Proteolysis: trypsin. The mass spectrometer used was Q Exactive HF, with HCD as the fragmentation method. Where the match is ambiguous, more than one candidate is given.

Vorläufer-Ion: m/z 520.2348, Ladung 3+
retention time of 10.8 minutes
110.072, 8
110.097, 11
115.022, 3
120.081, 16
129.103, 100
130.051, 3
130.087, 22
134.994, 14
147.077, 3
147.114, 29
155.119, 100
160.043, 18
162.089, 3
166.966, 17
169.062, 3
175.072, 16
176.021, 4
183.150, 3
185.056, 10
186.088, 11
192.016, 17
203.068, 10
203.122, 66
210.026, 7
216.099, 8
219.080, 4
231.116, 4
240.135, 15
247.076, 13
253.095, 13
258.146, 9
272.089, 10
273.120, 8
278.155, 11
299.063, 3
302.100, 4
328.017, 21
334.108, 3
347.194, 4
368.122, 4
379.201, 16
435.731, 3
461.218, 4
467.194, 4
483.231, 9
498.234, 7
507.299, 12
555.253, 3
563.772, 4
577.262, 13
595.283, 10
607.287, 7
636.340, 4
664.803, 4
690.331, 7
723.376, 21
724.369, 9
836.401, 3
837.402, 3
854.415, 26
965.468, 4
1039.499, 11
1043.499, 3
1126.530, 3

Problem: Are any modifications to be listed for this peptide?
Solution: None.

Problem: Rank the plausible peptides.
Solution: VMDSSGQMSEKTMK (0.99)

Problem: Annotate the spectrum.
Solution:
- y(1)-18, 129.103
- y(1)-17, 130.087
- y(1), 147.114
- a(2), 203.122
- b(2), 231.116
- int SGQ, 273.120
- y(2), 278.155
- int MDS, 334.108
- y(3), 379.201
- y(8)-17^2+, 483.231
- y(4), 507.299
- y(10)-17^2+, 555.253
- y(10)^2+, 563.772
- y(11)^2+, 607.287
- y(5), 636.340
- y(12)^2+, 664.803
- y(6), 723.376
- y(7)-18, 836.401
- y(7)-17, 837.402
- y(7), 854.415
- y(9), 1039.499
- y(10), 1126.530

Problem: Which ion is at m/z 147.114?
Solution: The ion observed at m/z 147.114 is y(1). It represents the last residue (K), charge 1+.

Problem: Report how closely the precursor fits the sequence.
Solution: m/z calculated: 520.2352. Resulting error: -0.7 ppm.

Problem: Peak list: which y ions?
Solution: y1, y2, y3, y4, y5, y6, y7, y9, y10, y11 and y12.

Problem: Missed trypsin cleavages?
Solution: Missed sites: 1, after K11.